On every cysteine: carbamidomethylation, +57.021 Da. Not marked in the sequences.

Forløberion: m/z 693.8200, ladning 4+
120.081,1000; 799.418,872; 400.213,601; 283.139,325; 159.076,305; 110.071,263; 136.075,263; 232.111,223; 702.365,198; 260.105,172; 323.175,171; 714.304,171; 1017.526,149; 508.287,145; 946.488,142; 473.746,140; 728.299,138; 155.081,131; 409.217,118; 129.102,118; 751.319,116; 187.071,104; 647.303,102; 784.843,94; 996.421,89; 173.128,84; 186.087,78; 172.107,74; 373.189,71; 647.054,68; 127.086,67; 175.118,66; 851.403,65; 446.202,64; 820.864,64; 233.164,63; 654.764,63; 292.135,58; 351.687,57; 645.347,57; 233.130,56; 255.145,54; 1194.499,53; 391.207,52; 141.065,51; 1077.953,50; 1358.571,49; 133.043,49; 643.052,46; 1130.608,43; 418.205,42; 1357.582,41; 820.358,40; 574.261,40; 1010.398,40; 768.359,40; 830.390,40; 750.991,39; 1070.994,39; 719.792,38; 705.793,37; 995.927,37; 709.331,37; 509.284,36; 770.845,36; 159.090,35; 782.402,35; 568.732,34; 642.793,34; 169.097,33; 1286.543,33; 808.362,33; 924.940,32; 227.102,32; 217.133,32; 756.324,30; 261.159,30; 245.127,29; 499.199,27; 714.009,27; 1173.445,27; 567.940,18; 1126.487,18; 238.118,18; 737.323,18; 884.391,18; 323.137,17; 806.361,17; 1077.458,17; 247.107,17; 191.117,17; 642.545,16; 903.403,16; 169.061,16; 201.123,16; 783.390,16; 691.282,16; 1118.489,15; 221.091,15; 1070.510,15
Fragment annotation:
- immonium H, 110.071
- immonium F, 120.081
- internal PG-28, 127.086
- immonium Y, 136.075
- internal PG, 155.081
- a2, 159.076
- b2-18, 169.061
- internal AP, 169.097
- y1, 175.118
- internal GQ, 186.087
- b2, 187.071
- internal YG, 221.091
- internal FL-28, 233.164
- y2-17, 245.127
- internal FL, 261.159
- internal PGQ, 283.139
- b4-18, 323.137
- y5(2+), 323.175
- y6(2+), 351.687
- internal AFPG, 373.189
- y3-18, 391.207
- y7(2+), 400.213
- y3, 409.217
- internal PGQY, 446.202
- y8(2+), 473.746
- y4, 508.287
- y15(3+), 567.940
- internal PGQYGA, 574.261
- y5, 645.347
- y23(4+), 647.054
- y23(4+)+i, 647.303
- y6, 702.365
- y19(3+), 714.009
- y20(3+), 768.359
- y7, 799.418
- y15(2+), 851.403
- y16(2+), 924.940
- y8, 946.488
- y9, 1017.526
- y19(2+), 1070.510
- y10, 1130.608
Top candidate: DAPGQYGAYFHDDGFLAFPGHVFSR selected as M+1
Chance of being right: 75%
Next best: DAPGQ[+0.9840]YGAYFHDDGFLAFPGHVFSR (15%)
The 1 Da shift has two readings: isotope or deamidation.

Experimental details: The sample originates from Homo sapiens. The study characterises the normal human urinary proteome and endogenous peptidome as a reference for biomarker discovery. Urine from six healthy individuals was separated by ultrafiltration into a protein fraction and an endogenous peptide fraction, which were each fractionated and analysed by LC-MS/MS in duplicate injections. Fragmentation method: HCD.